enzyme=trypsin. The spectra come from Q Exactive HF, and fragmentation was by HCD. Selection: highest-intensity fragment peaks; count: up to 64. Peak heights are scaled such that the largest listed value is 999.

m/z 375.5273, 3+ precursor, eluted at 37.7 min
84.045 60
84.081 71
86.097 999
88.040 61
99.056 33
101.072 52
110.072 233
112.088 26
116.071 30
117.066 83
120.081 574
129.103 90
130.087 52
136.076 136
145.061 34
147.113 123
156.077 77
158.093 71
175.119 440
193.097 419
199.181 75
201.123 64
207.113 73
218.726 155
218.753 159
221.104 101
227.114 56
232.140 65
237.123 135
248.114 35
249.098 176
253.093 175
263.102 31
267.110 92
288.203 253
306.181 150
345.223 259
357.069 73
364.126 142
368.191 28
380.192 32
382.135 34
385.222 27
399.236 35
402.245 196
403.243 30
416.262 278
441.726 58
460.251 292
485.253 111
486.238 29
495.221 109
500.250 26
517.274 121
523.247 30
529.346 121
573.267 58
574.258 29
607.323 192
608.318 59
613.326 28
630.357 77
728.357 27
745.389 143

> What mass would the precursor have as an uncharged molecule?
1123.560 Da, the result of (m/z minus 1.00728) times 3.

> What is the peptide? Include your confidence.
{"LEHDLDNLR": "99%"}

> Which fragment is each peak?
mz,ion
84.045,imm E-H2O
86.097,imm L/I
88.040,imm D
110.072,imm H
112.088,imm R-NH3
158.093,y1-NH3
175.119,y1
248.114,b4++
288.203,y2
364.126,int. EHD-H2O
380.192,b3
382.135,int. EHD
385.222,y3-NH3
402.245,y3
441.726,y7++
495.221,b4
500.250,y4-NH3
517.274,y4
613.326,y5-NH3
630.357,y5
728.357,y6-NH3
745.389,y6

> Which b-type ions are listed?
b3 and b4.

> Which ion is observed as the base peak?
m/z 86.097 represents imm L/I, namely the immonium ion of leucine or isoleucine.

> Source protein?
Myosin heavy chain, muscle (Mhc, P05661), residues 1335 to 1343 (other genes whose proteins hold it: 1).

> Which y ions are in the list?
y1, y2, y3, y4, y5, y6 and y7.